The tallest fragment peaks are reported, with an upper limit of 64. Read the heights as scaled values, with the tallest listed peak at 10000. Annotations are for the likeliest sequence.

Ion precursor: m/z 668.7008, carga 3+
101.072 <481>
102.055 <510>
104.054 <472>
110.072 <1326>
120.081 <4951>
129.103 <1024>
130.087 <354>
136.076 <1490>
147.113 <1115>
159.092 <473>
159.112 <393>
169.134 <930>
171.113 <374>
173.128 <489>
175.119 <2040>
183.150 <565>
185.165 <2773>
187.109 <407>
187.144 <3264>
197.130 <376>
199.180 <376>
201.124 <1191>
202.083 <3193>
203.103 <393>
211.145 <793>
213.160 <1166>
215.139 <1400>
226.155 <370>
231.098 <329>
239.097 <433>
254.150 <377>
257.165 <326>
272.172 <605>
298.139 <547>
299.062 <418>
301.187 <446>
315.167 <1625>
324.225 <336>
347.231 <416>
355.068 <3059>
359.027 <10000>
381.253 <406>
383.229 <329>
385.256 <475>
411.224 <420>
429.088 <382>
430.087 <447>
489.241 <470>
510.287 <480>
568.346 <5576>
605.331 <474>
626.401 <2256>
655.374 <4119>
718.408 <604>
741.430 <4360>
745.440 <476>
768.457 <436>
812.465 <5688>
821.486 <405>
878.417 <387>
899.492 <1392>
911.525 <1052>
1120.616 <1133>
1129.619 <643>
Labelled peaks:
m/z 175.119: y1 +R
m/z 272.172: y2 +P
m/z 385.256: y3 +L
m/z 626.401: y6 +GAI
m/z 741.430: y7 +N(+0.98)
m/z 812.465: y8 +A
m/z 911.525: y9 +V
m/z 202.083: b2 +SN
m/z 315.167: b3 +L
m/z 298.139: b3-NH3
m/z 411.224: b4-NH3
m/z 120.081: immonium F
m/z 136.076: immonium Y
Sequences that fit: {"SNLLGAGYVAFVAN(+0.98)GAILPR": 0.99}
Molecular formula: C92H146N24O26; Share of listed intensity explained: 34%; Bond coverage: 9 of 19; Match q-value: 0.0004; Protein match: Mitochondrial RNA binding complex 1 subunit (Tb03.30P12.70, Q57ZF2); Taxon: Trypanosoma brucei; Precursor neutral mass: 2003.081 Da

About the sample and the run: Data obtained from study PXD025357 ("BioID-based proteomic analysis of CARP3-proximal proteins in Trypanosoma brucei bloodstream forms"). The sample was obtained from Trypanosoma brucei. Conditions of this sample: material: cells; time: bloodstream form. Proteolysis: trypsin. The experiment used Q Exactive as its mass spectrometer. Note that fragments of known charge are reported as if singly charged.